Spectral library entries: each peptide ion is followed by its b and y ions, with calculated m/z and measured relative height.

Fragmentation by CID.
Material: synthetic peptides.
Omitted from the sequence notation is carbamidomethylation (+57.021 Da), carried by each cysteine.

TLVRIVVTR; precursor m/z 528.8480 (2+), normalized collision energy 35
175.12 | 54.0 y1
215.14 | 44.0 b2
276.17 | 15.0 y2
292.20 | 2.0 b5++
294.20 | 1.0 y5++
314.21 | 7.0 b3
341.73 | 3.0 b6++
372.25 | 9.0 y6++
375.24 | 29.0 y3
391.27 | 3.0 b7++
421.78 | 26.0 y7++
441.79 | 4.0 b8++
470.31 | 44.0 b4
474.30 | 61.0 y4
478.32 | 19.0 y8++
583.39 | 12.0 b5
587.39 | 100.0 y5
682.46 | 46.0 b6
743.49 | 2.0 y6
781.53 | 80.0 b7
842.56 | 5.0 y7
882.58 | 66.0 b8

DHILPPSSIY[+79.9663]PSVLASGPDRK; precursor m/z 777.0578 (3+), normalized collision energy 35
253.09 | 16.0 b2
303.21 | 5.0 y2
366.18 | 43.0 b3
471.77 | 1.0 y9++
479.26 | 29.0 b4
480.76 | 7.0 b9++
515.29 | 1.0 y4
563.81 | 6.0 y11++
572.32 | 3.0 y5
576.31 | 2.0 b5
602.28 | 1.0 b10++
650.80 | 1.0 b11++
659.35 | 5.0 y6
685.33 | 3.0 y12++
730.38 | 5.0 y7
741.87 | 2.0 y13++
743.85 | 3.0 b13++
760.40 | 3.0 b7
800.39 | 1.0 b14++
828.90 | 4.0 y15++
835.91 | 1.0 b15++
843.47 | 3.0 y8
847.43 | 2.0 b8
877.43 | 30.0 y16++
879.43 | 1.0 b16++
907.94 | 5.0 b17++
925.96 | 100.0 y17++
942.54 | 2.0 y9
960.51 | 2.0 b9
982.50 | 34.0 y18++
1039.04 | 15.0 y19++
1126.62 | 5.0 y11
1203.54 | 3.0 b10

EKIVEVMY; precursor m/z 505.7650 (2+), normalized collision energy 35
182.08 | 91.6 y1
258.14 | 4.8 b2
313.12 | 100.0 y2
371.23 | 7.2 b3
412.19 | 39.8 y3
415.23 | 18.1 b7++
441.24 | 2.4 y7++
470.30 | 53.0 b4
541.23 | 87.9 y4
599.34 | 14.5 b5
640.30 | 12.0 y5
698.41 | 39.8 b6
753.39 | 10.8 y6
829.45 | 80.7 b7

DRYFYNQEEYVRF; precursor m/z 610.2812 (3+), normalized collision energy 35
272.14 | 3.0 b2
292.66 | 2.0 y4++
322.19 | 27.0 y2
357.18 | 2.0 y5++
373.17 | 3.0 b5++
421.26 | 28.0 y3
430.19 | 8.0 b6++
435.20 | 3.0 b3
485.74 | 25.0 y7++
494.22 | 24.0 b7++
542.76 | 7.0 y8++
558.74 | 37.0 b8++
582.27 | 19.0 b4
584.32 | 41.0 y4
623.26 | 29.0 b9++
624.29 | 7.0 y9++
697.82 | 1.0 y10++
704.79 | 18.0 b10++
713.36 | 51.0 y5
745.33 | 24.0 b5
754.33 | 31.0 b11++
779.35 | 4.0 y11++
832.38 | 100.0 b12++
842.40 | 28.0 y6
859.37 | 10.0 b6
970.46 | 4.0 y7
987.43 | 7.0 b7
1116.47 | 2.0 b8
1245.52 | 1.0 b9

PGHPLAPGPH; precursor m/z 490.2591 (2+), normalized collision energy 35
156.08 | 1.0 y1
253.13 | 3.0 y2
292.14 | 32.0 b3
310.15 | 1.0 y3
344.69 | 8.0 y7++
389.19 | 4.0 b4
407.20 | 43.0 y4
412.72 | 57.0 b9++
441.73 | 12.0 y9++
478.24 | 16.0 y5
502.28 | 8.0 b5
573.31 | 31.0 b6
591.32 | 6.0 y6
670.37 | 10.0 b7
688.38 | 100.0 y7
727.39 | 4.0 b8
824.44 | 3.0 b9
825.44 | 3.0 y8

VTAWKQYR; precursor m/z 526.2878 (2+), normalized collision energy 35
175.12 | 3.0 y1
201.12 | 7.0 b2
272.16 | 2.0 b3
297.67 | 5.0 y4++
338.18 | 10.0 y2
390.71 | 22.0 y5++
426.23 | 100.0 y6++
439.23 | 1.0 b7++
458.24 | 9.0 b4
466.24 | 40.0 y3
476.75 | 90.0 y7++
586.33 | 2.0 b5
594.34 | 51.0 y4
714.39 | 6.0 b6
780.42 | 39.0 y5
851.45 | 43.0 y6
877.46 | 4.0 b7
952.50 | 4.0 y7